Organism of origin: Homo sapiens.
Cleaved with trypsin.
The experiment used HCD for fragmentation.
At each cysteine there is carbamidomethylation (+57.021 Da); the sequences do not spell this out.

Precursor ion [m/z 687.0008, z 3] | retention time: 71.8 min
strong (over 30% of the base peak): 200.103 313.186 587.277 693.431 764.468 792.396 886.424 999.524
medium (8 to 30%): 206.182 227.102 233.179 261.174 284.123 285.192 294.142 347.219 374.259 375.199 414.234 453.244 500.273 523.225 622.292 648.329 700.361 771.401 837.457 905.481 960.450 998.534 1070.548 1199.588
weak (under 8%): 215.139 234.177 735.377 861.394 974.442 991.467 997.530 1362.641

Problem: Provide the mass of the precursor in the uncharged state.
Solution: 2057.981 Da, obtained as 3 × (m/z − 1.00728).

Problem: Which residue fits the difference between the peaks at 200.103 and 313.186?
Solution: The difference is 113.083, which corresponds to leucine or isoleucine (L/I), residue mass 113.084.

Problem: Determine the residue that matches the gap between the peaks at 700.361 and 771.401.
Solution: Between the peaks lies a gap of 71.040, matching alanine (A), for which the residue mass is 71.037.

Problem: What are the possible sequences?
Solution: [Carbamyl]-GVLTGPEYEALDALPDAER
Certainty: 0.99

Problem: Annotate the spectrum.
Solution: 200.10 b2, 215.14 int LT, 227.10 int PE, 284.12 int GPE, 285.19 a3, 294.14 y5 2+, 313.19 b3, 375.20 y3, 414.23 b4, 453.24 b5-H2O, 587.28 y5, 700.36 y6, 771.40 y7, 886.42 y8, 1070.55 y10, 1199.59 y11, 1362.64 y12

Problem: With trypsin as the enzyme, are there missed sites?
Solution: Zero.

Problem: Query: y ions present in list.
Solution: y3, y5, y6, y7, y8, y10, y11 and y12.

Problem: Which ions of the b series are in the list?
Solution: b2, b3 and b4.